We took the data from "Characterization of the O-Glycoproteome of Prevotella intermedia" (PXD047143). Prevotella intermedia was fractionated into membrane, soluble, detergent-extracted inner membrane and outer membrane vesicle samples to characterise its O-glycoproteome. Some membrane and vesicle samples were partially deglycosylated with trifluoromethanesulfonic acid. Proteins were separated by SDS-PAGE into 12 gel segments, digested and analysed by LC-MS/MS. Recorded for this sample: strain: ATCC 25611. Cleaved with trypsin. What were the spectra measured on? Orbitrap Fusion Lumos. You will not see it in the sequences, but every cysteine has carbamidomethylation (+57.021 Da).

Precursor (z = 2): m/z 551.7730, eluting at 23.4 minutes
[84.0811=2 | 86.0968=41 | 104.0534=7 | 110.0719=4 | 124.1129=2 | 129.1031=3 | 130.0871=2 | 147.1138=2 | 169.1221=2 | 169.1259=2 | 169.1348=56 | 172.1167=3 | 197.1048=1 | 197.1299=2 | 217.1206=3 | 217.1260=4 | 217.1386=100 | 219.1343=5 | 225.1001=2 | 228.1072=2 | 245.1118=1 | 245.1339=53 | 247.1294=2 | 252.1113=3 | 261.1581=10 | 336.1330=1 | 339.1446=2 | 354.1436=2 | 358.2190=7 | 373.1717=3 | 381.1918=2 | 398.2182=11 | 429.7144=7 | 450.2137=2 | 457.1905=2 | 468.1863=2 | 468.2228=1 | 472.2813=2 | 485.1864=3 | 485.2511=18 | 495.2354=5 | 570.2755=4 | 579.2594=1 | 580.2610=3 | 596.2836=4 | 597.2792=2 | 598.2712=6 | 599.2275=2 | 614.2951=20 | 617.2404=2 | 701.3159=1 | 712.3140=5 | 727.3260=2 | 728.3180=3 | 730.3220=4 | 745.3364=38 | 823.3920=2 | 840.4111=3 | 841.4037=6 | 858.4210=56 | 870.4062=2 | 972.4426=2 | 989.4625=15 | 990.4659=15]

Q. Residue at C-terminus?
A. Residue: lysine (K).

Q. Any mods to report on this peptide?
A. No, nothing to report.

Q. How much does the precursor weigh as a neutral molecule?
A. M = (m/z − 1.00728) × 2 = 1101.531 Da.

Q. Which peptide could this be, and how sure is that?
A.
#1 IMLMESHNK 99%

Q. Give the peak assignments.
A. 217.1386 = a(2), 858.4210 = y(7), 245.1339 = b(2), 86.0968 = imm. L/I, 745.3364 = y(6), 614.2951 = y(5), 485.2511 = y(4), 990.4659 = y(8) isotope, 989.4625 = y(8), 398.2182 = y(3), 261.1581 = y(2), 104.0534 = imm. M, 358.2190 = b(3), 429.7144 = y(7)++, 495.2354 = y(8)++, 110.0719 = imm. H, 596.2836 = y(5)-H2O, 840.4111 = y(7)-H2O, 373.1717 = y(6)++, 252.1113 = int HN, 129.1031 = y(1)-H2O, 485.1864 = int MESH, 225.1001 = int SH, 381.1918 = y(3)-NH3, 147.1138 = y(1), 972.4426 = y(8)-NH3, 354.1436 = int ESH, 727.3260 = y(6)-H2O, 468.1863 = int ESHN, 130.0871 = y(1)-NH3, 339.1446 = int SHN, 84.0811 = imm. K-NH3, 336.1330 = int ESH-H2O, 468.2228 = y(4)-NH3, 197.1048 = int SH-CO

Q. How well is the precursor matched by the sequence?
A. Calculation gives m/z 551.7728, hence an error of +0.3 ppm.

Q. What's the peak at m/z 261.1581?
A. That peak, m/z 261.1581, is y(2): the last 2 residues (NK), charge 1+.

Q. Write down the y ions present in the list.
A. y1, y2, y3, y4, y5, y6, y7 and y8.